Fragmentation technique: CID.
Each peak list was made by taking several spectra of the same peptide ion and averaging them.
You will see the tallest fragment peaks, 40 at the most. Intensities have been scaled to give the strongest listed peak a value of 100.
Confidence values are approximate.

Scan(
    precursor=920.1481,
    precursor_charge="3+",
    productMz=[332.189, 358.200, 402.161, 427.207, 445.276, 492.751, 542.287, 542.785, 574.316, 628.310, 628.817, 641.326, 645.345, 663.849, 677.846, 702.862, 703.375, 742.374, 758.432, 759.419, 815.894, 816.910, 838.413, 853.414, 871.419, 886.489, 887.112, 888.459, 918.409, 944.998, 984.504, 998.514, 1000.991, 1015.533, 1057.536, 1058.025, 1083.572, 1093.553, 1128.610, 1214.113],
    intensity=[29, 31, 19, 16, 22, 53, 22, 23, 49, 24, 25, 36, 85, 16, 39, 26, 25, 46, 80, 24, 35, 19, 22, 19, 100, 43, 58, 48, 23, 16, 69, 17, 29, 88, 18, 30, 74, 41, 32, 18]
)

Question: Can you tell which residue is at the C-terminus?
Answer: K, that is, lysine.

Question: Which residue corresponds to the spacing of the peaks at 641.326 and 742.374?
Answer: That is a gap of 101.048, so it matches threonine (T) (residue mass 101.048).

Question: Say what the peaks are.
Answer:
y3 332.189
b8-18^2+ 427.207
y4 445.276
b9^2+ 492.751
b10^2+ 542.287
b10^2+ 13C 542.785
y5 574.316
b12^2+ 628.310
b12^2+ 13C 628.817
b6 641.326
y6 645.345
b13^2+ 677.846
y12^2+ 702.862
y12^2+ 13C 703.375
b7 742.374
y7 758.432
b15^2+ 815.894
y15^2+ 838.413
b8-18 853.414
b8 871.419
y8 886.489
b9 984.504
y9-17 998.514
b18^2+ 1000.991
y9 1015.533
b19^2+ 1057.536
b19^2+ 13C 1058.025
b10 1083.572
y10 1128.610
b22^2+ 1214.113

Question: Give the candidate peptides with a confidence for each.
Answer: HVIYGATEIVN[+0.9840]GVEFIEQLAELGQK
Certainty: firm